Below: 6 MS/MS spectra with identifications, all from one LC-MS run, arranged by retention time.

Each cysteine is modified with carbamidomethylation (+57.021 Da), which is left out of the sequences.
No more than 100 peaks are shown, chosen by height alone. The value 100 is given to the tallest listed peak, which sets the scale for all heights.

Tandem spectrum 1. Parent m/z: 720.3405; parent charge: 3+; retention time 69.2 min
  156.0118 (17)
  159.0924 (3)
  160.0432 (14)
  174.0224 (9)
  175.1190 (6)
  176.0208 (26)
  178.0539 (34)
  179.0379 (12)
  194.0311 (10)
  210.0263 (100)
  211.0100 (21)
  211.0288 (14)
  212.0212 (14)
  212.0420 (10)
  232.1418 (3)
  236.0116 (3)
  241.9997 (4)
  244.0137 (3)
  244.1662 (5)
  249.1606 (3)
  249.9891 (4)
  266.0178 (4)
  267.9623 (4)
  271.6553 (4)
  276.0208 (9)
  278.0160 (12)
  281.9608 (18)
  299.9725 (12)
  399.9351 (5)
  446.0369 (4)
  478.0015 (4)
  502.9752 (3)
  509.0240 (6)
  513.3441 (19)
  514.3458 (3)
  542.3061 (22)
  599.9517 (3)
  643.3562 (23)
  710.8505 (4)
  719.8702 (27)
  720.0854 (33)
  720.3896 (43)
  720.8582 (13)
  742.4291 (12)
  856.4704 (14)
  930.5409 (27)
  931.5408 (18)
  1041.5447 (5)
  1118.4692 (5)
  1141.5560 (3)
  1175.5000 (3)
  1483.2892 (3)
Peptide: MERGENWSQGQNVTPNVGR (confidence 90%)
PTMs: none
Bonds covered: 8 of 18
Order not shown by the fragments: M1-Q9, P15-V17
Assignments:
mz,ion
175.12,y1
232.14,y2
542.31,y5
271.66,y5++
643.36,y6
742.43,y7
856.47,y8
1041.54,y10
1118.47,b9
1175.50,b10
159.09,W immonium

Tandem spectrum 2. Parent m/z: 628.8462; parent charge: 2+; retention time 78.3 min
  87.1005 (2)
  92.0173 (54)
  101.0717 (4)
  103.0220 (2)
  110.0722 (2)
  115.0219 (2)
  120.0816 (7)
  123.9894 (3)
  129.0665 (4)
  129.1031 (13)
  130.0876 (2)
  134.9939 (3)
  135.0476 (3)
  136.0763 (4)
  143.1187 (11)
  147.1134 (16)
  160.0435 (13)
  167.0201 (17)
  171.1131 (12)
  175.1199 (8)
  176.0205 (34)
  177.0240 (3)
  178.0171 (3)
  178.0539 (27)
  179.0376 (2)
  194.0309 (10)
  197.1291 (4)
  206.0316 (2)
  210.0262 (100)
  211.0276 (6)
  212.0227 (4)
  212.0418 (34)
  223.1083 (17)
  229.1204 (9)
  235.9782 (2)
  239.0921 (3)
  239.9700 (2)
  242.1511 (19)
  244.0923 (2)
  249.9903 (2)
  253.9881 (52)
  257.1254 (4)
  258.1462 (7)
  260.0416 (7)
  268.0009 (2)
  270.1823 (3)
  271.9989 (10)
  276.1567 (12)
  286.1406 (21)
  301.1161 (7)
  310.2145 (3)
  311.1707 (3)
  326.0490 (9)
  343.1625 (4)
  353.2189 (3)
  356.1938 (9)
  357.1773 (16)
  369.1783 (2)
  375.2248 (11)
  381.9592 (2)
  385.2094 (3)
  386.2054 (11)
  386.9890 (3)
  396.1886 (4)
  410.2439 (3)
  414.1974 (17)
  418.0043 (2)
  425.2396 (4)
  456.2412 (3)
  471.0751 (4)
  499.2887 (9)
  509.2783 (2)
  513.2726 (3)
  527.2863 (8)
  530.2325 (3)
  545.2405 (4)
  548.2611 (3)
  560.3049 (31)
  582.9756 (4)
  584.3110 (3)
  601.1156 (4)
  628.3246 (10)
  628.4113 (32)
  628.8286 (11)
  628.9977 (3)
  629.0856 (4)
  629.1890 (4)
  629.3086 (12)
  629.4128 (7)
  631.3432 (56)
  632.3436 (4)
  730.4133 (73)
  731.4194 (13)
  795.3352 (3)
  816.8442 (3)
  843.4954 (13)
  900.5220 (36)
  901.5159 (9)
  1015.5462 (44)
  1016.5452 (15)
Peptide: AGIDGLVAGQVEK (confidence 99%)
PTMs: none
Bonds covered: 10 of 12
Order not shown by the fragments: A1-G2, G9-Q10
Assignments:
mz,ion
147.11,y1
276.16,y2
375.22,y3
560.30,y5
631.34,y6
730.41,y7
843.50,y8
900.52,y9
1015.55,y10
129.07,b2
242.15,b3
357.18,b4
414.20,b5
527.29,b6
129.10,y1-H2O
130.09,y1-NH3
258.15,y2-H2O
396.19,b5-H2O
509.28,b6-H2O
101.07,a2
386.21,a5
499.29,a6
257.13,internal AGQ
270.18,internal GLV
286.14,internal GID
343.16,internal GIDG
356.19,internal VAGQ
385.21,internal DGLV
632.34,y6 13C
731.42,y7 13C
1016.55,y10 13C

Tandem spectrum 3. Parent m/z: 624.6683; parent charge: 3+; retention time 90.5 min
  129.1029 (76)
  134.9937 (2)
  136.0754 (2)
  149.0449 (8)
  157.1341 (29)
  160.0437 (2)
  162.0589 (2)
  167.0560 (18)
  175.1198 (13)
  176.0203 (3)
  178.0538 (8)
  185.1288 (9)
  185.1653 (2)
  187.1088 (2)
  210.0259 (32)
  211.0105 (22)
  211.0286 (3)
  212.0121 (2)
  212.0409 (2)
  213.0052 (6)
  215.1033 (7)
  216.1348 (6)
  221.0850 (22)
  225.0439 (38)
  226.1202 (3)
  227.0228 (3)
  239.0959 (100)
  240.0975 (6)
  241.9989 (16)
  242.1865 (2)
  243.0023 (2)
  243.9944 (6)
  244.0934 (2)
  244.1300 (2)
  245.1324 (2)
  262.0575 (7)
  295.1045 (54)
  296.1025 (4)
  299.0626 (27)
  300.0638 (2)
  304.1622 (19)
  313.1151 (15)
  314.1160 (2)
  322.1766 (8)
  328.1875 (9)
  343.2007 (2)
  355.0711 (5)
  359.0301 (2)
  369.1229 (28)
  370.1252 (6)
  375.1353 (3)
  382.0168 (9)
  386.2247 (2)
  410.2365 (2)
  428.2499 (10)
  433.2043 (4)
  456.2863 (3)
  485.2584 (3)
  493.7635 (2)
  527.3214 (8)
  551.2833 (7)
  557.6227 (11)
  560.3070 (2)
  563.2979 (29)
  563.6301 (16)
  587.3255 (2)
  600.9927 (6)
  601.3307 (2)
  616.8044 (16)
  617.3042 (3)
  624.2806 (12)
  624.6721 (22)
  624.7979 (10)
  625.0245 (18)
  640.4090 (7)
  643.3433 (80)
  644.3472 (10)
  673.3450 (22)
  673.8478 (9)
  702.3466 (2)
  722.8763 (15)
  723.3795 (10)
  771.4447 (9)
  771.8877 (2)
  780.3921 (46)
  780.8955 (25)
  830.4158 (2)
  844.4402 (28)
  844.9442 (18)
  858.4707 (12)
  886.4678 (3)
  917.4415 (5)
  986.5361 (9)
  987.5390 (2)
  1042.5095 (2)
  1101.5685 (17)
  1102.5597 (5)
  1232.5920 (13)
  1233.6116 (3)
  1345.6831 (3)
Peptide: ALKDVIMDQSKPIEER (confidence 99%)
PTMs: none
Bonds covered: 14 of 15
Order not shown by the fragments: P12-I13
Assignments:
mz,ion
175.12,y1
304.16,y2
433.20,y3
643.34,y5
322.18,y5++
858.47,y7
986.54,y8
493.76,y8++
1232.59,y10
616.80,y10++
1345.68,y11
673.35,y11++
722.88,y12++
780.39,y13++
844.44,y14++
563.30,y14+++
600.99,y15+++
185.13,b2
428.25,b4
527.32,b5
640.41,b6
771.44,b7
386.22,b7++
886.47,b8
1101.57,b10
551.28,b10++
485.26,y8-NH3++
771.89,y13-NH3++
410.24,b4-H2O
157.13,a2
624.67,precursor+++
328.19,internal DVI
343.20,internal KDV
375.14,internal MDQ
456.29,internal LKDV
563.63,y14+++ 13C
601.33,y15+++ 13C
617.30,y10++ 13C
644.35,y5 13C
673.85,y11++ 13C
723.38,y12++ 13C
780.90,y13++ 13C
844.94,y14++ 13C
987.54,y8 13C

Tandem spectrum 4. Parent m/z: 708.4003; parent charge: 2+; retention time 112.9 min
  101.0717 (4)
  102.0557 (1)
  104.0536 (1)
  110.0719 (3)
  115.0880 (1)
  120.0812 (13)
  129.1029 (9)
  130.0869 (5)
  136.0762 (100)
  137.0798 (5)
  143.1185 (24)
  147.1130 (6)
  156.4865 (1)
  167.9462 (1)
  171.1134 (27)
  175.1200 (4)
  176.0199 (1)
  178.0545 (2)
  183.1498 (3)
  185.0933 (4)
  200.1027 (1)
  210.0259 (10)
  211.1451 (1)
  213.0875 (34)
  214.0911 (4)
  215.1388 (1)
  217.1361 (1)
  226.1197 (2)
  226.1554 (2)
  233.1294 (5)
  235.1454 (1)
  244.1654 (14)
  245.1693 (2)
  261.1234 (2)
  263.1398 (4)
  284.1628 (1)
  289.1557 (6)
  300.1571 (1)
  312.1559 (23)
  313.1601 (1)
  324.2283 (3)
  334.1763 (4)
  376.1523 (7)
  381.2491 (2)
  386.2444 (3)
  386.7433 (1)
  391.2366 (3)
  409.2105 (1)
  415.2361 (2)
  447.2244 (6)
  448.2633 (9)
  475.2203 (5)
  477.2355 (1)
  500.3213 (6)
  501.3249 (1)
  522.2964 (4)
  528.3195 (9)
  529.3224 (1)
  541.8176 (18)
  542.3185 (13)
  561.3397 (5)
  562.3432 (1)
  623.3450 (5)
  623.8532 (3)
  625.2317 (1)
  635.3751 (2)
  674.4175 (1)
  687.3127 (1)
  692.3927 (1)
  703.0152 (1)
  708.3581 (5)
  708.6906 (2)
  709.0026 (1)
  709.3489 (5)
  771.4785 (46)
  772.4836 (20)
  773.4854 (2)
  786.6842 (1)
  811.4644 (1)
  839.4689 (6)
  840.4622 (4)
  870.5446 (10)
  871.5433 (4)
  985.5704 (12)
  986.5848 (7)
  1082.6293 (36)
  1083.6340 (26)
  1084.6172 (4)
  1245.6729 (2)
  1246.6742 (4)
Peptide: AVYPDVPIIGFPK (confidence 99%)
PTMs: none
Bonds covered: 11 of 12
Order not shown by the fragments: A1-V2
Assignments:
mz,ion
147.11,y1
244.17,y2
391.24,y3
448.26,y4
561.34,y5
674.42,y6
771.48,y7
386.24,y7++
870.54,y8
985.57,y9
1082.63,y10
541.82,y10++
1245.67,y11
623.35,y11++
171.11,b2
334.18,b3
129.10,y1-H2O
130.09,y1-NH3
226.16,y2-H2O
143.12,a2
183.15,internal PI-CO
185.09,internal PD-CO
211.15,internal PI
213.09,internal PD
233.13,internal YP-CO
235.15,internal VY-CO
261.12,internal YP
263.14,internal VY
312.16,internal PDV
324.23,internal PII
376.15,internal YPD
381.25,internal PIIG
409.21,internal PDVP
415.24,internal IGFP
475.22,internal VYPD
522.30,internal PDVPI
528.32,internal PIIGF
635.38,internal PDVPII
120.08,F immonium
136.08,Y immonium
137.08,Y immonium 13C
214.09,internal PD 13C
245.17,y2 13C
313.16,internal PDV 13C
386.74,y7++ 13C
529.32,internal PIIGF 13C
542.32,y10++ 13C
562.34,y5 13C
772.48,y7 13C
773.49,y7 13C2
871.54,y8 13C
1083.63,y10 13C

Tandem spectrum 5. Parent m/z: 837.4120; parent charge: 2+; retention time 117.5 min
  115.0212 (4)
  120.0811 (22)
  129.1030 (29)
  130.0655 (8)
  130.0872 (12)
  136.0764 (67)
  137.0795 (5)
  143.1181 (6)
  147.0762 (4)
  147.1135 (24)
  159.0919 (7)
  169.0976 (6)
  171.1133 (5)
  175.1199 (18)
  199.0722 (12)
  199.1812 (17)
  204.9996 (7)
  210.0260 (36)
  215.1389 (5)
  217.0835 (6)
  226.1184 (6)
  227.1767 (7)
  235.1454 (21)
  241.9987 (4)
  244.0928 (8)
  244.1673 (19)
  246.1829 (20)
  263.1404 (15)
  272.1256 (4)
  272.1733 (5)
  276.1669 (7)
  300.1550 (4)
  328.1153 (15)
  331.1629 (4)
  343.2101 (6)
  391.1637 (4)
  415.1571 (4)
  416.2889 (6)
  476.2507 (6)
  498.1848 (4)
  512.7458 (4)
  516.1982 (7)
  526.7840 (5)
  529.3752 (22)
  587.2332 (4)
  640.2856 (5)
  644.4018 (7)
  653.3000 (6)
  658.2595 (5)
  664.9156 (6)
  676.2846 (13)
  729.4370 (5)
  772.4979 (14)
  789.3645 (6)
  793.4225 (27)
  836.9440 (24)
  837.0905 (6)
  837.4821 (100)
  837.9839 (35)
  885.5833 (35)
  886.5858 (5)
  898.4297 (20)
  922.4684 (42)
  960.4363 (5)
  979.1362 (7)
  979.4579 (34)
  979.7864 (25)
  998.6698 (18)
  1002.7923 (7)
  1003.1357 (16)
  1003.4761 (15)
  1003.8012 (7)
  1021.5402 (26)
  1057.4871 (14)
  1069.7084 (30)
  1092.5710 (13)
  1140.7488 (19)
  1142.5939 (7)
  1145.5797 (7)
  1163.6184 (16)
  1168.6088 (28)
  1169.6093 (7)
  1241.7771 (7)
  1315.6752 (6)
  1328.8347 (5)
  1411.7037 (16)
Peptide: VYDQFVEGFIAETR (confidence 99%)
PTMs: none
Bonds covered: 8 of 13
Order not shown by the fragments: V1-Y2, D3-Q4, G8-I10, A11-E12
Assignments:
mz,ion
175.12,y1
276.17,y2
476.25,y4
793.42,y7
922.47,y8
1021.54,y9
1168.61,y10
1411.70,y12
263.14,b2
653.30,b5
235.15,a2
391.16,internal DQF
120.08,F immonium
136.08,Y immonium
137.08,Y immonium 13C
1169.61,y10 13C
Likely co-fragmented peptide: DTESTAAILKDIGLVK/2 at m/z 837.47, with y1 147.11, b2 217.08, y2 246.18, y4 416.29, y5 529.38, y6 644.40, b7 676.28, y7 772.50, b8 789.36, y8 885.58, y9 998.67, y10 1069.71, y11 1140.75, b11 1145.58, b13 1315.68

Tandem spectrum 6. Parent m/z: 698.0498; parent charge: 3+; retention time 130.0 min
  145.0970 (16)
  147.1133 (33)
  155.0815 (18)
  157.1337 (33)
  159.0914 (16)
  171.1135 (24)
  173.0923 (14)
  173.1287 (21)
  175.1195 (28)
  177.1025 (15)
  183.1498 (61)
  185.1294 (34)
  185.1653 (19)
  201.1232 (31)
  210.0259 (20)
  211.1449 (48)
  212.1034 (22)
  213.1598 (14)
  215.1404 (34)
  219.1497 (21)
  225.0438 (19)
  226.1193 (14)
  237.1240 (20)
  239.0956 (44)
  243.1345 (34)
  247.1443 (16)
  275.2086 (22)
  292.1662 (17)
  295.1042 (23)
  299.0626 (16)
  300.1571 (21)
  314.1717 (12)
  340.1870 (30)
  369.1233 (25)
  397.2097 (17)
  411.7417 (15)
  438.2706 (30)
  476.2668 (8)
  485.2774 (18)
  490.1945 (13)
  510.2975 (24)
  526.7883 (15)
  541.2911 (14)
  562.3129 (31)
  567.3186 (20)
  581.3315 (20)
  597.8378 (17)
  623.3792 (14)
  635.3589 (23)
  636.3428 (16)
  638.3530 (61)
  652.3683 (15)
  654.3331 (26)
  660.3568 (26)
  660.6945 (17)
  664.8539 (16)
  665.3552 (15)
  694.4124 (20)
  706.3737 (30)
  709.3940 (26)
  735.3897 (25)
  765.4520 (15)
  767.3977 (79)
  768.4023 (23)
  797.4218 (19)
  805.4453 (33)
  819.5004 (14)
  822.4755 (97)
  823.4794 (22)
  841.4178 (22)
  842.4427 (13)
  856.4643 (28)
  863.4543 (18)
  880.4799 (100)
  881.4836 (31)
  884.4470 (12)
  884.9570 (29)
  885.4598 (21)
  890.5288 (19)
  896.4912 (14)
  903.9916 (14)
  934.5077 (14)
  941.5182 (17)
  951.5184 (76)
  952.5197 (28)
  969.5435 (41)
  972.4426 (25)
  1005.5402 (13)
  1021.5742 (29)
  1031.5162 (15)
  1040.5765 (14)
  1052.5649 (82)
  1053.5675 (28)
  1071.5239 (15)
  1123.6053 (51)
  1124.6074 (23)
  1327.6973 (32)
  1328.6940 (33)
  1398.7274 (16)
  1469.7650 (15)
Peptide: IPLEGIAAGFATALEAEYKK (confidence 98%)
PTMs: none
Bonds covered: 18 of 19
Order not shown by the fragments: E4-G5
Assignments:
mz,ion
147.11,y1
275.21,y2
438.27,y3
567.32,y4
638.35,y5
767.40,y6
880.48,y7
951.52,y8
476.27,y8++
1052.56,y9
526.79,y9++
1123.61,y10
562.31,y10++
1327.70,y12
1398.73,y13
1469.77,y14
735.39,y14++
884.96,y17++
941.52,y18++
660.36,y19+++
211.14,b2
510.30,b5
623.38,b6
694.41,b7
765.45,b8
822.48,b9
969.54,b10
1040.58,b11
863.45,y7-NH3
183.15,a2
145.10,internal AT-CO
155.08,internal AT-H2O
157.13,internal IA-CO
171.11,internal GI
173.09,internal AT
185.13,internal IA
215.14,internal LE-CO
243.13,internal LE
292.17,internal YK
300.16,internal LEG
314.17,internal ALE
340.19,internal PLE
397.21,internal PLEG
581.33,internal PLEGIA
660.69,y19+++ 13C
768.40,y6 13C
823.48,b9 13C
881.48,y7 13C
885.46,y17++ 13C
952.52,y8 13C
1053.57,y9 13C
1124.61,y10 13C
1328.69,y12 13C

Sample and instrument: The peptides come from proteins digested with trypsin. Instrument for these spectra: Q Exactive.